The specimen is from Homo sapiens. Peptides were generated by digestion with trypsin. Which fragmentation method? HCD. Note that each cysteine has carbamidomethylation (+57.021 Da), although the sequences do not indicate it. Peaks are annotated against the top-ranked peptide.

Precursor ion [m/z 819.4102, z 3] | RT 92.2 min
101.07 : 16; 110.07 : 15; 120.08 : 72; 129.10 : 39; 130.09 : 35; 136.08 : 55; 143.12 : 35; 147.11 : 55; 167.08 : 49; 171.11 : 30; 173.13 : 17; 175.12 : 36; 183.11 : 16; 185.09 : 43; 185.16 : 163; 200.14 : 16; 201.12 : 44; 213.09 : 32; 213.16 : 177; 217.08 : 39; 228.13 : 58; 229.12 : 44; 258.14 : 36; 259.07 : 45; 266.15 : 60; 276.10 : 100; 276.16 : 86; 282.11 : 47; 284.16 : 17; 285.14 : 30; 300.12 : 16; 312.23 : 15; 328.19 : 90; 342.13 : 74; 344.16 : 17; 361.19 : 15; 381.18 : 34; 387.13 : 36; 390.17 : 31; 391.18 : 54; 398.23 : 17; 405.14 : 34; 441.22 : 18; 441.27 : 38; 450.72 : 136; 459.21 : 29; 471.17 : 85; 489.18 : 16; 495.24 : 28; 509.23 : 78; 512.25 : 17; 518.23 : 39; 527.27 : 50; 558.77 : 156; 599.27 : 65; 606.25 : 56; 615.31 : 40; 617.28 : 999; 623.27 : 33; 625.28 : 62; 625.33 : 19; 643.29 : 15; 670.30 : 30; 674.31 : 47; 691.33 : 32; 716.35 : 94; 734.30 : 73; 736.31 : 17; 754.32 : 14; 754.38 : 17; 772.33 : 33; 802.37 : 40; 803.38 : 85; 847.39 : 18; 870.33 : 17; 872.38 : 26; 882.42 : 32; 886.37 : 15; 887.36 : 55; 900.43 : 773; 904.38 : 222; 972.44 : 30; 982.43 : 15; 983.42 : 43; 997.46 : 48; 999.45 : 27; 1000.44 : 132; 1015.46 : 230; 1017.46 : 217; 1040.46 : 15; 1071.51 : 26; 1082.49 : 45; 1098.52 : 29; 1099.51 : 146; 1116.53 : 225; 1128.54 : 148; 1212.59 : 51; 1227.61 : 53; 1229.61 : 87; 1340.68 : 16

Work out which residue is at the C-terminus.
That is lysine (K).

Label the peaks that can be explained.
- imm(F), 120.08
- y1-H2O, 129.10
- y1-NH3, 130.09
- y1, 147.11
- internal PS-H2O, 167.08
- internal PS, 185.09
- internal IV-CO, 185.16
- a2, 200.14
- internal DI-CO, 201.12
- internal DP, 213.09
- internal IV, 213.16
- b2, 228.13
- internal DI, 229.12
- y2-H2O, 258.14
- internal PSV-H2O, 266.15
- y2, 276.16
- internal DPS-H2O, 282.11
- internal PSV, 284.16
- internal DPS, 300.12
- internal VIV, 312.23
- internal DIV, 328.19
- internal PED, 342.13
- y3, 391.18
- internal DIVI, 441.27
- y8²⁺, 450.72
- internal PEDE, 471.17
- b5-H2O, 495.24
- y5-H2O, 599.27
- y5, 617.28
- internal PSVPED, 625.28
- b6-NH3, 643.29
- y6, 716.35
- b7-NH3, 772.33
- y7, 803.38
- y8-H2O, 882.42
- b8-H2O, 886.37
- b8-NH3, 887.36
- y8, 900.43
- b8, 904.38
- y9-H2O, 997.46
- b9-H2O, 999.45
- b9-NH3, 1000.44
- y9, 1015.46
- b9, 1017.46
- b10-H2O, 1098.52
- b10-NH3, 1099.51
- b10, 1116.53
- y10, 1128.54
- b11-NH3, 1212.59
- y11, 1227.61
- b11, 1229.61
- y12, 1340.68

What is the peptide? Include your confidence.
LNNNGFEDIVIVIDPSVPEDEK
Confidence in the match: 99%
Also possible: n/a

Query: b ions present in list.
b2, b8, b9, b10 and b11.